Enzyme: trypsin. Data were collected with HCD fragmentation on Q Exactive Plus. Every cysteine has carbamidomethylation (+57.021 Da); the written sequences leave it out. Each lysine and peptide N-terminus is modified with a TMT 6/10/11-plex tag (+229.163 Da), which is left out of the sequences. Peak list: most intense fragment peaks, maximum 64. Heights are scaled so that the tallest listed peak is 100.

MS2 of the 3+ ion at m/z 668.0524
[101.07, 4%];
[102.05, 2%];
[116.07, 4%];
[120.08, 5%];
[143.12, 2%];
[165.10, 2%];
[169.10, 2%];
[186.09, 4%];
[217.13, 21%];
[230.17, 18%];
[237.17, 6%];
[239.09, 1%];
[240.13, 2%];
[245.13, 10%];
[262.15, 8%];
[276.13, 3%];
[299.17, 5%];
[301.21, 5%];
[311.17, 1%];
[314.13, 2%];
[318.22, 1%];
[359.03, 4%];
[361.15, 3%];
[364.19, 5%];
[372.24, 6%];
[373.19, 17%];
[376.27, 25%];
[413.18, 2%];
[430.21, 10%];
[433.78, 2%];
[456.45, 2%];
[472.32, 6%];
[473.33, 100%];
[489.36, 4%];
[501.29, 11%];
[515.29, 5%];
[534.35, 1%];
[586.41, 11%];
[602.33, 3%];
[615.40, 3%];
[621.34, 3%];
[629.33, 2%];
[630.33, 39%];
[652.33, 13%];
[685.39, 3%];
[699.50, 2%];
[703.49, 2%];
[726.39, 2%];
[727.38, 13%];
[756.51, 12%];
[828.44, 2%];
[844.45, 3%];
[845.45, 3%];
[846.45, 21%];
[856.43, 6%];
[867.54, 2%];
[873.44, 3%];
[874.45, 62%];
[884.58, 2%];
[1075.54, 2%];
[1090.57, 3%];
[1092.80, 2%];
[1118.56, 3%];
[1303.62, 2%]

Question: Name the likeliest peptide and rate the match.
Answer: AAEEPFPFQGLLPK
Certainty: 0.99

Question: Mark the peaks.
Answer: 376.27 is y1, 473.33 is y2, 237.17 is y2++, 586.41 is y3, 699.50 is y4, 756.51 is y5, 884.58 is y6, 301.21 is b1, 372.24 is b2, 501.29 is b3, 630.33 is b4, 727.38 is b5, 874.45 is b6, 1118.56 is b8, 856.43 is b6-H2O, 602.33 is a4, 846.45 is a6, 1090.57 is a8, 186.09 is internal QG, 217.13 is internal PF-CO, 245.13 is internal PF, 276.13 is internal FQ, 299.17 is internal QGL, 373.19 is internal PFQ, 430.21 is internal PFQG, 101.07 is immonium Q, 102.05 is immonium E, 120.08 is immonium F, 230.17 is intact tag